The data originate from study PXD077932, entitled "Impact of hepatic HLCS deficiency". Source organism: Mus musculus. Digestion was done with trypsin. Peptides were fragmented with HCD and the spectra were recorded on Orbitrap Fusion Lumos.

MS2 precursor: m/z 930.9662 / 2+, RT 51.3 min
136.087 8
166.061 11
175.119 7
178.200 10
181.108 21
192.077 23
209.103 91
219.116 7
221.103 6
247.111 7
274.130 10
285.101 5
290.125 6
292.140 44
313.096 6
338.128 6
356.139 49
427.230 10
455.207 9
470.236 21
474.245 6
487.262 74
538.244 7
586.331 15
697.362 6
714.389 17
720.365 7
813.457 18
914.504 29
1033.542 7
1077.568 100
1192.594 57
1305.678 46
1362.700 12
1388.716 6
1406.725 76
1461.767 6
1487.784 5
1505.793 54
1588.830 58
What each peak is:
y1 175.119
y5 487.262
y6 586.331
y7 714.389
y8 813.457
y9 914.504
y10 1077.568
y11 1192.594
y12 1305.678
y13 1406.725
y14 1505.793
b2 209.103
b3 356.139
b4 455.207
y5-NH3 470.236
y7-NH3 697.362
y13-H2O 1388.716
y14-H2O 1487.784
y15-CH4SO 1588.830
b3-CH4SO 292.140
b3-H2O 338.128
b5-H2O 538.244
b7-CH4SO 720.365
a2 181.108
M[Oxidation]V-CO internal 219.116
M[Oxidation]V internal 247.111
HM[Oxidation] internal 285.101
Sequence: AHM[Oxidation]VTLDYTVQVPGTGR 0.99
Theoretical neutral mass: 1859.9200 Da
Explained intensity: 87%
Cleavages seen: 12 of 16
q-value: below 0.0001
Protein: Glycine N-methyltransferase (Gnmt, Q9QXF8)